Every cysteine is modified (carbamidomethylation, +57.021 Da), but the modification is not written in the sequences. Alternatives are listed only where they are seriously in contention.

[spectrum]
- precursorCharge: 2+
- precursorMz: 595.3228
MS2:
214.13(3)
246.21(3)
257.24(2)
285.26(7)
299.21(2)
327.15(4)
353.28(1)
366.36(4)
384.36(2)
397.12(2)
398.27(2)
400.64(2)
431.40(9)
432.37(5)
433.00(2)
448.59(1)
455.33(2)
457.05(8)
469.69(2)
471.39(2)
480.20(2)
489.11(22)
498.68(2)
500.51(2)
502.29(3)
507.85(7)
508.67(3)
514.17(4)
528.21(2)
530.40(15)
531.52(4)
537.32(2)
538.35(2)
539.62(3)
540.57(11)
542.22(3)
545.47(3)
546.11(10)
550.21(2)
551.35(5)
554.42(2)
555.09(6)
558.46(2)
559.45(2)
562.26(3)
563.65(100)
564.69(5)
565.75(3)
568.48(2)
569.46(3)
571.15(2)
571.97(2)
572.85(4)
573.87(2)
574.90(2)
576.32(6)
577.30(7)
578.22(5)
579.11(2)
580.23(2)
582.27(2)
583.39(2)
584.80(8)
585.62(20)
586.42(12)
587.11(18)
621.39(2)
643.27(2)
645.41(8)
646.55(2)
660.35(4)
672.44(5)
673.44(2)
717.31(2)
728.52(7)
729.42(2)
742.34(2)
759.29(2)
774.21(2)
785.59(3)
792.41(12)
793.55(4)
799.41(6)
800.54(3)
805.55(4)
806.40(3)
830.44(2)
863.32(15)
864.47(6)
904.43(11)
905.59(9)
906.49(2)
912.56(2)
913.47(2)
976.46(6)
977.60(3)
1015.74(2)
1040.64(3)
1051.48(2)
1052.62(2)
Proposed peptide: VNLAM[Oxidation]DVGKAR
Match probability: 98%
Modifications: oxidation on M5; Calculated mass: 1188.6285 Da; Precursor mass error: +2.1 ppm; Intensity explained: 27%; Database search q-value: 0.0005; Protein's organism: Mus musculus; Neutral mass: 1188.631 Da; Order not fixed by the main ion series: G8-K9, A10-R11
Assigned peaks: 246.21 (y2), 431.40 (y4), 530.40 (y5), 645.41 (y6), 792.41 (y7), 863.32 (y8), 976.46 (y9), 489.11 (y9++), 546.11 (y10++), 214.13 (b2), 327.15 (b3), 660.35 (b6), 759.29 (b7), 643.27 (b6-NH3), 742.34 (b7-NH3), 799.41 (b8-NH3), 531.52 (y5 13C), 646.55 (y6 13C), 793.55 (y7 13C), 800.54 (b8-NH3 13C), 864.47 (y8 13C), 977.60 (y9 13C)

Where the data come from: In terms of species, the sample is from Mus musculus. Recorded for this sample: run type: fraction series; material: bone marrow-derived macrophage conditioned medium; medium: serum-free medium; time: 24 hours culture; extract: SDS-PAGE gel slices, in-gel trypsin digest. Proteolytic enzyme: trypsin. Note that the instrument was LTQ Orbitrap. Expect fragment mass errors of up to 0.5 m/z.